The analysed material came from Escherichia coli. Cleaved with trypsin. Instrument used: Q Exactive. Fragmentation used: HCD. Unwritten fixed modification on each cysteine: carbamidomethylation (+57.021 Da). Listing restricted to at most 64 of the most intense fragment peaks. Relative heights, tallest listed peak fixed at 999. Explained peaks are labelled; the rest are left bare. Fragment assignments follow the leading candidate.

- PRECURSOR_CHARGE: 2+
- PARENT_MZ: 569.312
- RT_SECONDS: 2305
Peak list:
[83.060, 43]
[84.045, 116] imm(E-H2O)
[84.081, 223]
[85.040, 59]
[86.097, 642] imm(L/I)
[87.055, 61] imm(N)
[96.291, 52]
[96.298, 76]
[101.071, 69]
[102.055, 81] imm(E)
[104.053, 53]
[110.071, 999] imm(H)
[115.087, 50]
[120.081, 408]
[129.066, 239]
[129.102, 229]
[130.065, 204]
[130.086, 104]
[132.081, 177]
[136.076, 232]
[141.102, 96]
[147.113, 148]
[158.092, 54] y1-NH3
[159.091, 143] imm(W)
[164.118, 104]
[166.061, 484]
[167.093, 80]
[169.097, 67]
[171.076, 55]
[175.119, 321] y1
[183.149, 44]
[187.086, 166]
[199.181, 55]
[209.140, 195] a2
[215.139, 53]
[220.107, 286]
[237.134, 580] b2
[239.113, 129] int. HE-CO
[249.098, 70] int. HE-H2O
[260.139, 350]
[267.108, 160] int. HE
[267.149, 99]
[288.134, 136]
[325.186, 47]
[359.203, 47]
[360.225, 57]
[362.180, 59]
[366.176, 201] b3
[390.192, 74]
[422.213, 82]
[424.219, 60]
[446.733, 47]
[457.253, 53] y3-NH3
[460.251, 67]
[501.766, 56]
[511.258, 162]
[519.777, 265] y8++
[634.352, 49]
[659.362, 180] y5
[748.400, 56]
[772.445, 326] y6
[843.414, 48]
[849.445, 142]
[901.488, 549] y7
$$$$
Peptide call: VHELANWLR
Match probability: 99%
Other contenders: none
Mods: none; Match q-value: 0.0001; Source protein: ATP-dependent RNA helicase SrmB (srmB, P21507); Location: 261-269; Measured neutral mass: 1136.609 Da; Residues the ladder does not order: A5-L8
Likely also present: TWTGGPLNYK, charge 2, m/z 568.79; its peaks: y1 147.113, b2 288.134, y3 424.219, y5 634.352, y7 748.400, y8 849.445